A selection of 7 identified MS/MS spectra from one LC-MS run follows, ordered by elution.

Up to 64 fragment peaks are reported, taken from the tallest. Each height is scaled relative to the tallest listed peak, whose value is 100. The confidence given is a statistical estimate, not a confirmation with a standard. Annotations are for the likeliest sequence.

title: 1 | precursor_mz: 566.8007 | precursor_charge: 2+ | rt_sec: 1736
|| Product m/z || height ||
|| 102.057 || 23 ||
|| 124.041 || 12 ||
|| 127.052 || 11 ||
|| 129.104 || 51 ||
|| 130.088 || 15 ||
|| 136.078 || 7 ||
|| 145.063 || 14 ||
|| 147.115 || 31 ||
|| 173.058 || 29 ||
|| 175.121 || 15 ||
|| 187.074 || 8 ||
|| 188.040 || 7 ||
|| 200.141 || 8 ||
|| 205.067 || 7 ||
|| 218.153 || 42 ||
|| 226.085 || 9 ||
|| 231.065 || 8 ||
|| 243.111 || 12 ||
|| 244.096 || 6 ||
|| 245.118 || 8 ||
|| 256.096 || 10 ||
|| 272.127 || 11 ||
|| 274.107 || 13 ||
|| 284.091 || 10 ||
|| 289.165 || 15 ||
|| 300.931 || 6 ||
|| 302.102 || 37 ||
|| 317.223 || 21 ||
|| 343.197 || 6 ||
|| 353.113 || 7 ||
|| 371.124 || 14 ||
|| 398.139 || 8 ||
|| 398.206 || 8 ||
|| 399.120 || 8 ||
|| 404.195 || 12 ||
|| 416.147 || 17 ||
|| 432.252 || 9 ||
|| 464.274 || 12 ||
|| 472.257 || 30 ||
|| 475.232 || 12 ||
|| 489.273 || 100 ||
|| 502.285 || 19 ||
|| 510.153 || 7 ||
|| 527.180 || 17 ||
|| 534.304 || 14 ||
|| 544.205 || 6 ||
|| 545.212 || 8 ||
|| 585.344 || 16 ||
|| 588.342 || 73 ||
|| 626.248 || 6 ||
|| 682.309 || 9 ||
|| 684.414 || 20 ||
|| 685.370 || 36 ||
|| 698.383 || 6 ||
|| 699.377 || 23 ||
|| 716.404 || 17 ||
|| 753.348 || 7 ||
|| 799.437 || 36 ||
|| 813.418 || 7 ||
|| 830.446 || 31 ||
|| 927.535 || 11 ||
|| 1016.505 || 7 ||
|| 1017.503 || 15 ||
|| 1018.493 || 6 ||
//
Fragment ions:
175.121	y1
472.257	y4
585.344	y5
684.414	y6
799.437	y7
927.535	y8
464.274	y8²⁺
205.067	b2
534.304	prec-CH4SO²⁺
102.057	immonium E
Candidate peptides:
* GM[Oxidation]KDVLPAER via the M+1 peak: 85%
Elemental formula: C47H82N14O16S
Calculated monoisotopic mass: 1130.5754 Da
Intensity explained: 17%
Cleavages seen: 6 of 9
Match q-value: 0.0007

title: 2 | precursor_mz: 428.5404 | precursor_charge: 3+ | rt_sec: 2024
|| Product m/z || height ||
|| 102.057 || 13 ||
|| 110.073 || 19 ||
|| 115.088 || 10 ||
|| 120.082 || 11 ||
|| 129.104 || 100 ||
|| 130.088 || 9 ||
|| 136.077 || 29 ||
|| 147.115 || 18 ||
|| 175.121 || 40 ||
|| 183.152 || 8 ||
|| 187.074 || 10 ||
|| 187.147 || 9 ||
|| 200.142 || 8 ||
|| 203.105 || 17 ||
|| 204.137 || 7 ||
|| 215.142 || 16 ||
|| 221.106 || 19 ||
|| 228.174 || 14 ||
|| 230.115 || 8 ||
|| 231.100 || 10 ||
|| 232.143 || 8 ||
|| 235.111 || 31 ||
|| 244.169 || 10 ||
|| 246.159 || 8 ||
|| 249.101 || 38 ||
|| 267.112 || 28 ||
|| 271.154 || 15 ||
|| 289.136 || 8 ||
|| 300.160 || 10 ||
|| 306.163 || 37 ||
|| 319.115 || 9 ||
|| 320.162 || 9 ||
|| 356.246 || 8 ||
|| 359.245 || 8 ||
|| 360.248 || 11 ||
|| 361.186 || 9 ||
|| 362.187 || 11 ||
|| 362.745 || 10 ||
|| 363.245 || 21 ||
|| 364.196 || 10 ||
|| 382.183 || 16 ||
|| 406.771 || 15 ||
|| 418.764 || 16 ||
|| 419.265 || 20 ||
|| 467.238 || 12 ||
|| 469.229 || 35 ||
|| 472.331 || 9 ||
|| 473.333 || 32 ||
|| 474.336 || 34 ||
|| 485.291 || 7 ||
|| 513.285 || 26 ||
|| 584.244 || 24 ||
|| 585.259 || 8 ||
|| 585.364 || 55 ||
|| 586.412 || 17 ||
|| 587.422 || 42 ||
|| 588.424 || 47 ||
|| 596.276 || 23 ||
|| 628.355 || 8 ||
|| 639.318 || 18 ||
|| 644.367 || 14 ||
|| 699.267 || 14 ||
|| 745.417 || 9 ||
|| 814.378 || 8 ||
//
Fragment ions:
175.121	y1
306.163	y2
469.229	y3
271.154	b3
136.077	b3²⁺
513.285	b5
814.378	b8
289.136	y2-NH3
485.291	a5
102.057	immonium E
Candidate peptides:
* GGRIEADDYMR via the M+1 peak: 99%
Elemental formula: C52H83N17O19S
Calculated monoisotopic mass: 1281.5772 Da
Intensity explained: 18%
Cleavages seen: 5 of 10
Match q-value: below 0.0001

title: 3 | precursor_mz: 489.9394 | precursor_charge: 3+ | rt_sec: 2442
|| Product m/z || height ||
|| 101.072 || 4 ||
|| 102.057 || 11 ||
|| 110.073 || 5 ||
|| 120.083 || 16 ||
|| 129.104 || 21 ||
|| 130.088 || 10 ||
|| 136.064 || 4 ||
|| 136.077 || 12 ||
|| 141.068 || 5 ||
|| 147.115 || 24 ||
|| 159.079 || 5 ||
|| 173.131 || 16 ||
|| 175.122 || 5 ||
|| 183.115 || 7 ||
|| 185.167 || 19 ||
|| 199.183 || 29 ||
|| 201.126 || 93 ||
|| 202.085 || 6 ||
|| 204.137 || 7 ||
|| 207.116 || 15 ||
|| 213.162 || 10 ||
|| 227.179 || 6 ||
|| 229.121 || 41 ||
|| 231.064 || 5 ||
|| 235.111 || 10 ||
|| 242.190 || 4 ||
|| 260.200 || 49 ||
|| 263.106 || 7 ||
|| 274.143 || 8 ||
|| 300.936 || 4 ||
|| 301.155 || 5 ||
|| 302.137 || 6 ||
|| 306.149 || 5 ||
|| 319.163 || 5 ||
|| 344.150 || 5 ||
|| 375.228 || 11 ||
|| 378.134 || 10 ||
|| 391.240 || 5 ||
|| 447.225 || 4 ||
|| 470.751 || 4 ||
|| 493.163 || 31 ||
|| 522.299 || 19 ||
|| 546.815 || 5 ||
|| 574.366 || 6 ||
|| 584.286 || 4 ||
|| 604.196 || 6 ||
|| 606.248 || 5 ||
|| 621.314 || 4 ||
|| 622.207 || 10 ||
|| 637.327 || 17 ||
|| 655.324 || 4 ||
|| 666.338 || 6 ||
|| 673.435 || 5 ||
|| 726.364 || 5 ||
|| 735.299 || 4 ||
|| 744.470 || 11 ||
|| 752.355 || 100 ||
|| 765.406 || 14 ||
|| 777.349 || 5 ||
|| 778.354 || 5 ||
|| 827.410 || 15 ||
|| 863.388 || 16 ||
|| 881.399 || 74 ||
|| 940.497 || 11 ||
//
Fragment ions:
147.115	y1
204.137	y2
447.225	y4
584.286	y5
655.324	y6
726.364	y7
827.410	y8
940.497	y9
470.751	y9²⁺
621.314	y12²⁺
227.179	b2
129.104	y1-H2O
130.088	y1-NH3
319.163	y6-H2O²⁺
199.183	a2
102.057	immonium E
110.073	immonium H
Candidate peptides:
* LISN[Deamidated]VITAAHNEGK: 85%
Elemental formula: C63H106N18O22
Calculated monoisotopic mass: 1466.7729 Da
Intensity explained: 19%
Cleavages seen: 9 of 13

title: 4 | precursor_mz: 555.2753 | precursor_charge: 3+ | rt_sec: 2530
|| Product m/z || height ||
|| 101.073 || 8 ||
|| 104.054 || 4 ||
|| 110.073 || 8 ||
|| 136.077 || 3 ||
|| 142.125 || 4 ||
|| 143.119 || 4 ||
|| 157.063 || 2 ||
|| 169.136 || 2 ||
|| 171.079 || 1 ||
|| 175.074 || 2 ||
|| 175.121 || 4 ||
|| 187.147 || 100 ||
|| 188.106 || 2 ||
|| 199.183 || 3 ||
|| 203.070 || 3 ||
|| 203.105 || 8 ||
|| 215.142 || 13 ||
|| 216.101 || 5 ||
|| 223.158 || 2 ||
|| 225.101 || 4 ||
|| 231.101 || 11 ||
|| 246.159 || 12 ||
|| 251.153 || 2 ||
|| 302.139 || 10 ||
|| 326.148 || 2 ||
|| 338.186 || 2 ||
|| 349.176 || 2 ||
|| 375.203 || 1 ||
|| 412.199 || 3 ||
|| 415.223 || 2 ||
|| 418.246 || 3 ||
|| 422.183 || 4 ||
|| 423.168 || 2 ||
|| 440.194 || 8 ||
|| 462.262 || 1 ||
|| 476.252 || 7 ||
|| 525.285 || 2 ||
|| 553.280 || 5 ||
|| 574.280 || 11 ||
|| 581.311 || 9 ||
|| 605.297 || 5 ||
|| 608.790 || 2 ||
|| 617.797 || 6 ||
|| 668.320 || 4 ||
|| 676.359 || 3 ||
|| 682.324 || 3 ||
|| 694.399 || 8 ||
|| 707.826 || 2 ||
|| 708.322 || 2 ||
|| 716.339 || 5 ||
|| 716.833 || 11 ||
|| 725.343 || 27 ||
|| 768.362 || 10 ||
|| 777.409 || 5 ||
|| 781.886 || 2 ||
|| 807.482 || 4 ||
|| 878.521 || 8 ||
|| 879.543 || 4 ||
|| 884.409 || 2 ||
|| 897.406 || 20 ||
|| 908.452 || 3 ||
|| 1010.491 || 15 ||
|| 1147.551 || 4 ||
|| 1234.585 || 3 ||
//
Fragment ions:
175.121	y1
246.159	y2
375.203	y3
188.106	y3²⁺
476.252	y4
605.297	y5
768.362	y6
897.406	y7
1010.491	y8
1147.551	y9
574.280	y9²⁺
1234.585	y10
617.797	y10²⁺
668.320	y11²⁺
725.343	y12²⁺
781.886	y13²⁺
215.142	b2
608.790	y10-H2O²⁺
716.339	y12-H2O²⁺
716.833	y12-NH3²⁺
187.147	a2
203.105	int. ET-CO
216.101	int. NT
223.158	int. HI-CO
225.101	int. SH
231.101	int. ET
251.153	int. HI
302.139	int. TEA
326.148	int. TSH
338.186	int. SHI
440.194	int. NTSH
110.073	immonium H
136.077	immonium Y
Candidate peptides:
* TINTSHIEYETEAR: 99%
Elemental formula: C70H110N20O27
Calculated monoisotopic mass: 1662.7849 Da
Intensity explained: 75%
Cleavages seen: 13 of 13
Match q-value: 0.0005

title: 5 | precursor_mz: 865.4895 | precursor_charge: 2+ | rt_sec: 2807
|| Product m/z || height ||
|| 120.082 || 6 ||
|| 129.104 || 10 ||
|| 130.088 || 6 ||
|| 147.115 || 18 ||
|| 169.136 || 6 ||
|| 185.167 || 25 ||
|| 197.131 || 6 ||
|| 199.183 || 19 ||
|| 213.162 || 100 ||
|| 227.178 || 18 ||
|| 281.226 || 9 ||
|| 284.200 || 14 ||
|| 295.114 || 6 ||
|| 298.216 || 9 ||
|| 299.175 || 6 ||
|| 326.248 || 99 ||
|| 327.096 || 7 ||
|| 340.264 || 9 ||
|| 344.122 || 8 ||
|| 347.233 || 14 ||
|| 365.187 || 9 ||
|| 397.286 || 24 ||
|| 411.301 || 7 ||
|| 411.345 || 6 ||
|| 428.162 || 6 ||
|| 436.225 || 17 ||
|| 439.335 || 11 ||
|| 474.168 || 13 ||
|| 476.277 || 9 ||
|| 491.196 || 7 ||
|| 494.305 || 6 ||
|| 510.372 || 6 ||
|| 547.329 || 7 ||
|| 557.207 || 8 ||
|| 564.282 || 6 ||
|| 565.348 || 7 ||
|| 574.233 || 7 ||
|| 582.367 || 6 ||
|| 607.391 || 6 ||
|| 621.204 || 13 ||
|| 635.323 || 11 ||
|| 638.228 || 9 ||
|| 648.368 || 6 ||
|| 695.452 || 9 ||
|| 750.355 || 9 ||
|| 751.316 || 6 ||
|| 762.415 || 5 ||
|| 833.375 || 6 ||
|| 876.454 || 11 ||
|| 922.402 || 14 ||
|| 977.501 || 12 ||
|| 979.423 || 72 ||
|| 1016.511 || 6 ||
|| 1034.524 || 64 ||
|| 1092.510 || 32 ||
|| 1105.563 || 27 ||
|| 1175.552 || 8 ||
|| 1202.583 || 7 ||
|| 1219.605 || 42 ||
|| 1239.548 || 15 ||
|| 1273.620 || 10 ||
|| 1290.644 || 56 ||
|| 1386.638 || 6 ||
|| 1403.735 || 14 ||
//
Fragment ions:
147.115	y1
347.233	y3
476.277	y4
648.368	y6
762.415	y7
876.454	y8
977.501	y9
1034.524	y10
1105.563	y11
1219.605	y12
1290.644	y13
1403.735	y14
213.162	b2
326.248	b3
439.335	b4
510.372	b5
695.452	b7
129.104	y1-H2O
130.088	y1-NH3
1016.511	y10-H2O
1202.583	y12-NH3
1273.620	y13-NH3
607.391	b6-NH3
185.167	a2
199.183	int. LL-CO
227.178	int. LL
298.216	int. LIA
299.175	int. IAN
340.264	int. LLI
411.301	int. LLIA
Candidate peptides:
* VLLIANAGTNNTAESIK via the M+1 peak: 99%
Elemental formula: C74H129N21O26
Calculated monoisotopic mass: 1727.9418 Da
Intensity explained: 62%
Cleavages seen: 13 of 16
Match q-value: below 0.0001

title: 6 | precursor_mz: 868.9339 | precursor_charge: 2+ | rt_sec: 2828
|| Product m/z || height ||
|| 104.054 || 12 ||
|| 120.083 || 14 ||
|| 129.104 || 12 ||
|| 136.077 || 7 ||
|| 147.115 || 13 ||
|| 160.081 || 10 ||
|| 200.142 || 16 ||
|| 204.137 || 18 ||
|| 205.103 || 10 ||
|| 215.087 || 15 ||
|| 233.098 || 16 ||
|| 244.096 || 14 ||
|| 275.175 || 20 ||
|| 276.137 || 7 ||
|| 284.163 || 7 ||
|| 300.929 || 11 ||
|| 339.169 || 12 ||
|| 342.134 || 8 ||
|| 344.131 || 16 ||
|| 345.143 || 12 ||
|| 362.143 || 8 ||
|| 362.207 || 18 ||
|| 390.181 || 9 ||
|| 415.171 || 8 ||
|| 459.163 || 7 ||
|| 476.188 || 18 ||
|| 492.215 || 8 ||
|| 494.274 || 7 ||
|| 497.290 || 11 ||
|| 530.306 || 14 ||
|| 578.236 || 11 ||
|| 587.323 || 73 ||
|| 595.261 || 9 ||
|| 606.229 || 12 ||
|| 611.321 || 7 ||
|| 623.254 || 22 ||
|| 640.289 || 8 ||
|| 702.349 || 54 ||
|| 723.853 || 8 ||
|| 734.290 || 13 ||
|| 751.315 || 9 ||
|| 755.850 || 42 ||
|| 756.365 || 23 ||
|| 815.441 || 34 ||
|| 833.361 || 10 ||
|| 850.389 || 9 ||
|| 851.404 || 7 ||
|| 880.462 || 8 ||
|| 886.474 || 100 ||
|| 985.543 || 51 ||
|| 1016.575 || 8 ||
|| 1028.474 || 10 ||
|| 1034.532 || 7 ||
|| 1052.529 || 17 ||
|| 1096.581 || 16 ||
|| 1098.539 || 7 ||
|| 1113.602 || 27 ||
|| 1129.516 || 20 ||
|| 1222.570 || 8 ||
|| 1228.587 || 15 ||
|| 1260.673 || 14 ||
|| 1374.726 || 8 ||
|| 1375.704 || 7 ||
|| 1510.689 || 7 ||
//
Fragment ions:
147.115	y1
204.137	y2
275.175	y3
362.207	y4
530.306	y6
587.323	y7
702.349	y8
815.441	y9
886.474	y10
985.543	y11
1113.602	y12
1260.673	y13
1374.726	y14
233.098	b2
362.143	b3
476.188	b4
623.254	b5
751.315	b6
850.389	b7
129.104	y1-H2O
1096.581	y12-NH3
215.087	b2-H2O
344.131	b3-H2O
459.163	b4-NH3
606.229	b5-NH3
734.290	b6-NH3
833.361	b7-NH3
205.103	a2
595.261	a5
244.096	int. EN
276.137	int. FQ
345.143	int. TEN
390.181	int. NFQ
492.215	int. TENF
104.054	immonium M
120.083	immonium F
Candidate peptides:
* MTENFQVAIDGPASAGK via the M+1 peak: 99%
Elemental formula: C74H118N20O26S
Calculated monoisotopic mass: 1734.8247 Da
Intensity explained: 70%
Cleavages seen: 14 of 16
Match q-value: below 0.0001

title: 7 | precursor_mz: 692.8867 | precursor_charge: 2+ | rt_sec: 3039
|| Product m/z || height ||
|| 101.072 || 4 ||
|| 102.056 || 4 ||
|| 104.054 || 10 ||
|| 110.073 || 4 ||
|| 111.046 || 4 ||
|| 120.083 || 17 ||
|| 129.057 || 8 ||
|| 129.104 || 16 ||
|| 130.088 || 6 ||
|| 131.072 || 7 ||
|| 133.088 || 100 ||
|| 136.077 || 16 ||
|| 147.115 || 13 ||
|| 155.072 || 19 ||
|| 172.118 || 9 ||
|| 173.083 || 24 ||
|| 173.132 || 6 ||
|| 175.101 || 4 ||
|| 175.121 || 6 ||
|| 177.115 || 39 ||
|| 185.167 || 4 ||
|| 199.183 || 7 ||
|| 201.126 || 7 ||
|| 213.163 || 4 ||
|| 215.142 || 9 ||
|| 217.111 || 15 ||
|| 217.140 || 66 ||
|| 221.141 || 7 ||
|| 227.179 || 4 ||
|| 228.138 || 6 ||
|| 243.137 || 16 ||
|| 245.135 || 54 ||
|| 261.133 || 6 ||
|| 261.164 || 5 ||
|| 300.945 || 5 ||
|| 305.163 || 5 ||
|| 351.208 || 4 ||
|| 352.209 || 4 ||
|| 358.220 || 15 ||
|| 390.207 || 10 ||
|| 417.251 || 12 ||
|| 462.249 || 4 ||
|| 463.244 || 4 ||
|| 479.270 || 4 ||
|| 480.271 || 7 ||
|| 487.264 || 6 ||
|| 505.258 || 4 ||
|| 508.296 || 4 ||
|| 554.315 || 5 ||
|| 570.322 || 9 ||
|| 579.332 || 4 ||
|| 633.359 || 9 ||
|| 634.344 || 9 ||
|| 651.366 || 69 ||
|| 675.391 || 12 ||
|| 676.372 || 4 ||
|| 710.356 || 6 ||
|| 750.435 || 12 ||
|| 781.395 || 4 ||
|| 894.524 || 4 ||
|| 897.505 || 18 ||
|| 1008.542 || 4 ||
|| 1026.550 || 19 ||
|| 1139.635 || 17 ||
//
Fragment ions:
147.115	y1
417.251	y4
554.315	y5
651.366	y6
750.435	y7
897.505	y8
1026.550	y9
1139.635	y10
570.322	y10²⁺
245.135	b2
358.220	b3
487.264	b4
129.104	y1-H2O
130.088	y1-NH3
1008.542	y9-H2O
217.140	a2
199.183	int. LL-CO
215.142	int. LE-CO
227.179	int. LL
243.137	int. LE
390.207	int. LEF
505.258	int. PHGVN
102.056	immonium E
104.054	immonium M
110.073	immonium H
120.083	immonium F
Candidate peptides:
* MLLEFVPHGVNK via the M+1 peak: 99%
Elemental formula: C64H102N16O16S
Calculated monoisotopic mass: 1382.7380 Da
Intensity explained: 52%
Cleavages seen: 8 of 11
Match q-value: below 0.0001

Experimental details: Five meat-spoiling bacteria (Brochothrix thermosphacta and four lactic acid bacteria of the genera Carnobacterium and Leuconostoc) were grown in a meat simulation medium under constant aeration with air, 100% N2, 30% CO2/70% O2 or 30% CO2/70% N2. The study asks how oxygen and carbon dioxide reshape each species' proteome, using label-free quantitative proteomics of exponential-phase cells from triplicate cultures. Cells lysed in 8 M urea by bead beating, reduced (DTT), alkylated (chloroacetamide), trypsin digested, desalted; nanoLC C18 50 min gradient on Q Exactive HF-X, DDA, HCD, positive mode, label-free quantification. Conditions of this sample: material: bacterial cells; medium: meat simulation medium; time: exponential growth phase. Peptides were generated by digestion with trypsin. The mass spectrometer used was Q Exactive HF-X, with HCD as the fragmentation method.